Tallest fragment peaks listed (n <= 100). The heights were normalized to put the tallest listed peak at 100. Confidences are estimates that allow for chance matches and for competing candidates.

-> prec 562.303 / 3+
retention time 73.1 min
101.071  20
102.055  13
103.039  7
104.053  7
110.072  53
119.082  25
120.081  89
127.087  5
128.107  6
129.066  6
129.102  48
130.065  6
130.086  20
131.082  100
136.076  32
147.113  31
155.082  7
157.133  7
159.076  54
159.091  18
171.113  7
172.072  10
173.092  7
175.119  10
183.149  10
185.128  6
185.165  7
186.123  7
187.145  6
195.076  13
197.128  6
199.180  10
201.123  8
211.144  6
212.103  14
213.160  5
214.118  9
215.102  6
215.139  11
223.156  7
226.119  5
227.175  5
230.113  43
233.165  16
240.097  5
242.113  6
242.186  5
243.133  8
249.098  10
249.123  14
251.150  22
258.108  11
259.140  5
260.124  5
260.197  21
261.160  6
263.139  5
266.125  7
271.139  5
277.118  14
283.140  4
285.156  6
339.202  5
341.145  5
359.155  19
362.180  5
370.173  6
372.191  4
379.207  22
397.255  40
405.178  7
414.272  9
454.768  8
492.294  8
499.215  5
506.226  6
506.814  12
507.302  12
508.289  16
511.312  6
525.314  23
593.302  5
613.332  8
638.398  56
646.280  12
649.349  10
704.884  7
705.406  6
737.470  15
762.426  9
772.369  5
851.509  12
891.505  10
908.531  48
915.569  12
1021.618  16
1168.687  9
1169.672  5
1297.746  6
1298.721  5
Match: SATQEFLGNVLQHLK
P(correct): 0.99
PTMs: none; Backbone bonds with an ion: 12 of 14; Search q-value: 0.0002; Protein match: 26S proteasome non-ATPase regulatory subunit 1 (Rpn2, Q9V3P6); Species: Drosophila melanogaster; Cleavage: one end was not made by the enzyme
Assigned peaks: y1 at 147.113, y2 at 260.197, y3 at 397.255, y4 at 525.314, y5 at 638.398, y6 at 737.470, y7 at 851.509, y8 at 908.531, y8++ at 454.768, y9 at 1021.618, y9++ at 511.312, y10 at 1168.687, b2 at 159.076, b3 at 260.124, y1-H2O at 129.102, y1-NH3 at 130.086, y2-H2O at 242.186, y4-H2O at 507.302, y4-NH3 at 508.289, y8-NH3 at 891.505, y12-NH3++ at 704.884, b3-H2O at 242.113, b4-H2O at 370.173, b5-H2O at 499.215, b6-H2O at 646.280, a2 at 131.082, int AT-H2O at 155.082, int LG at 171.113, int GN at 172.072, int AT at 173.092, int VL-CO at 185.165, int NV-CO at 186.123, int TQ-H2O at 212.103, int VL at 213.160, int NV at 214.118, int HL-CO at 223.156, int TQ at 230.113, int FL-CO at 233.165, int QE-H2O at 240.097, int EF-CO at 249.123, int HL at 251.150, int QE at 258.108, int FL at 261.160, int QH at 266.125, int GNV at 271.139, int EF at 277.118, int LGN at 285.156, int TQE-H2O at 341.145, int TQE at 359.155, int LQH at 379.207, int QEF at 405.178, int LQHL at 492.294, int TQEF at 506.226, Imm-Q at 101.071, Imm-E at 102.055, Imm-H at 110.072, Imm-F at 120.081

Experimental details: The sample was taken from Drosophila melanogaster. Enzyme used for proteolysis: trypsin. The peptide ions were fragmented by HCD; the mass spectrometer was Q Exactive.